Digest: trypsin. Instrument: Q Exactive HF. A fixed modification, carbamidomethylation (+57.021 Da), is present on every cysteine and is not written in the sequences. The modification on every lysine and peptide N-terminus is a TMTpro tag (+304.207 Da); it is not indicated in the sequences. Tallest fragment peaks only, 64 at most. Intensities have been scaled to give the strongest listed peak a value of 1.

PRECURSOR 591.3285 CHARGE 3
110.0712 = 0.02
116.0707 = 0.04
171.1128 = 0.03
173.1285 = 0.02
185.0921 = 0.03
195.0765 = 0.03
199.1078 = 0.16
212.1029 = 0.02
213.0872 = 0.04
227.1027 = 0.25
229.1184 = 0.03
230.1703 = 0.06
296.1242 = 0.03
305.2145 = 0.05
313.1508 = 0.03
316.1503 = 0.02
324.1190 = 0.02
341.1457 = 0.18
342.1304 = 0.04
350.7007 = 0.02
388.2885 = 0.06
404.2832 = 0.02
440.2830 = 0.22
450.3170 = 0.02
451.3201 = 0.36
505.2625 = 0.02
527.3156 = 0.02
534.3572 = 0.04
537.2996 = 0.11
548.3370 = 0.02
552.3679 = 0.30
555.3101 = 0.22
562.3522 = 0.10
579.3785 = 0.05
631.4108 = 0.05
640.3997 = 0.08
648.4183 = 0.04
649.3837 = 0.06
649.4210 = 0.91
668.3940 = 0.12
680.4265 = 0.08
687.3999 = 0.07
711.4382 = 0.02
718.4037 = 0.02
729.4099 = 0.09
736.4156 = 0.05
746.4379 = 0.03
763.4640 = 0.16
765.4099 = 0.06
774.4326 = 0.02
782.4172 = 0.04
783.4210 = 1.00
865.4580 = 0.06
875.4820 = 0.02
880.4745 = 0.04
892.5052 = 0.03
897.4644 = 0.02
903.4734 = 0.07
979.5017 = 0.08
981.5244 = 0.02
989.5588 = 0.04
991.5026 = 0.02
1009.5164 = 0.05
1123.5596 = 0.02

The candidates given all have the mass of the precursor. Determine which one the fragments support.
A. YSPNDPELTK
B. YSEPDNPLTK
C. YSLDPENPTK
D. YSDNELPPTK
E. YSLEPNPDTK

Answer: C
Matched fragment ions of the b and y series: 3 for A, 3 for B, 12 for C, 5 for D and 4 for E.

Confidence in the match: 99%
Identified fragments: 783.42: b4; 649.42: y3; 451.32: y1; 552.37: y2; 227.10: internal PE; 555.31: b2; 440.28: a1; 341.15: internal PEN; 763.46: y4; 199.11: internal PT; 668.39: b3; 537.30: b2-H2O; 640.40: a3; 765.41: b4-H2O; 631.41: y3-H2O; 1009.52: b6; 305.21: cleaved tag; 880.47: b5; 342.13: internal DPE; 213.09: internal DP; 534.36: y2-H2O; 989.56: y6; 171.11: internal PT-CO; 229.12: internal LD; 892.51: y5; 313.15: internal NPT; 185.09: internal DP-CO; 746.44: y4-NH3; 1123.56: b7; 981.52: a6; 991.50: b6-H2O; 875.48: y5-NH3; 527.32: a2; 324.12: internal DPE-H2O; 316.15: internal SLD; 212.10: internal NP